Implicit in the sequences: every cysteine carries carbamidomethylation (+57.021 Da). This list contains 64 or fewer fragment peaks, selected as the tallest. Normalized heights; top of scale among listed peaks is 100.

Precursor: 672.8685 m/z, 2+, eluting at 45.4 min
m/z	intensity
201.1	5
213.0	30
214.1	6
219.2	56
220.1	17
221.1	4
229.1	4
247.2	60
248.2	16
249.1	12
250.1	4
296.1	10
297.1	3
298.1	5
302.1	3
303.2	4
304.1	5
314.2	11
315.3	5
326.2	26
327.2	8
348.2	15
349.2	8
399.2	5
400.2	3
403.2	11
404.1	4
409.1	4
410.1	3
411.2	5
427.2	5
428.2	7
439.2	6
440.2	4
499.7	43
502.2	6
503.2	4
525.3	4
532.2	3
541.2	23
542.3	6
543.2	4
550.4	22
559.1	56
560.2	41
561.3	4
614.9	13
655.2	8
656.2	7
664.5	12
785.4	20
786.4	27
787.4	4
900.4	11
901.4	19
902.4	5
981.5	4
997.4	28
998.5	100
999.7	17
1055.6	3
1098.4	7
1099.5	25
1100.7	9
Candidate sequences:
  VFTPDILGVNNR (confident, 99%)
Modified residues: none; Molecular formula: C60H97N17O18; Calculated monoisotopic mass: 1343.7197 Da; Error: +2.0 ppm; Explained intensity: 41%; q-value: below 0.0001; Source protein: Indole-3-glycerol phosphate synthase (trpC, P03964); Residues: 168-179; Species: Bacillus subtilis; Measured neutral mass: 1343.722 Da; Order not fixed by the main ion series: V1-F2, N10-R12
Annotated peaks:
- a2, 219.2
- b2-H2O, 229.1
- b2, 247.2
- b3, 348.2
- y3, 403.2
- y3+i, 404.1
- b4-H2O, 427.2
- y9^2, 499.7
- y4, 502.2
- a5, 532.2
- y5-H2O, 541.2
- y5, 559.1
- y7, 785.4
- b7, 786.4
- b7+i, 787.4
- y8, 900.4
- y9, 997.4

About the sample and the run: This one is from Bacillus subtilis subsp. subtilis NCIB 3610 = ATCC 6051 = DSM 10. Experimental condition: strain: NCIB 3610; material: pellicle biofilm cells; time: 28 h. Proteins were proteolysed with trypsin. Dissociation method: HCD. The fragment scans are low resolution (about ±0.5 m/z).